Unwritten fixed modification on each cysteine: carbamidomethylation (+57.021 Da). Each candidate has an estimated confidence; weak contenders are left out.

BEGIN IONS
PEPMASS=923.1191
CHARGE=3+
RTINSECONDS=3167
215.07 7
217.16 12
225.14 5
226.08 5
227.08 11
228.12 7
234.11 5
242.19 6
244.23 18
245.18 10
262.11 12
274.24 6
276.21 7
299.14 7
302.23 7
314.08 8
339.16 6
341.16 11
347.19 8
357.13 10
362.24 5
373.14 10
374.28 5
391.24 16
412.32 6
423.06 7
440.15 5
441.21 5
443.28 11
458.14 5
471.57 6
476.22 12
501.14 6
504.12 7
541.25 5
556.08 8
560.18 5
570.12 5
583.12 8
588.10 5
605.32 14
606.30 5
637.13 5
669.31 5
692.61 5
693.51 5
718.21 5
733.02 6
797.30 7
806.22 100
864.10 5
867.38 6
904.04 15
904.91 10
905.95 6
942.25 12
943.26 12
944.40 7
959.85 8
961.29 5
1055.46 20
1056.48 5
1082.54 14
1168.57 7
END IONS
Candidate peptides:
#1 TLM[+15.9949]NELNEPVPESEIIHSLEEAEK [very strong]
Molecular formula: C118H191N29O45S
Precursor mass error: +3.1 ppm
Matched intensity: 34%
Bonds covered: 9 of 23
Protein: Carbamoyl phosphate synthase pyrimidine-specific large chain (pyrAB, P25994)
Location: 134-157
Organism: Bacillus subtilis
Measured neutral mass: 2766.335 Da
Peak labels: y14 2+ 806.22 | y9 1055.46 | y16 2+ 904.04 | y5 605.32 | y4 or b4 476.22 | y3 347.19 | y10 1168.57 | y2 276.21 | b2 215.07 | y5 isotope 606.30 | b3 362.24 | y9 isotope 1056.48

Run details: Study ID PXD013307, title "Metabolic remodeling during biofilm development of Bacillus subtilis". Sample: Bacillus subtilis subsp. subtilis NCIB 3610 = ATCC 6051 = DSM 10. Recorded for this sample: strain: NCIB 3610; material: pellicle biofilm cells; time: 32 h. Proteins were proteolysed with trypsin. The technique used to fragment the peptides was HCD. Fragment m/z values are accurate only to about 0.5.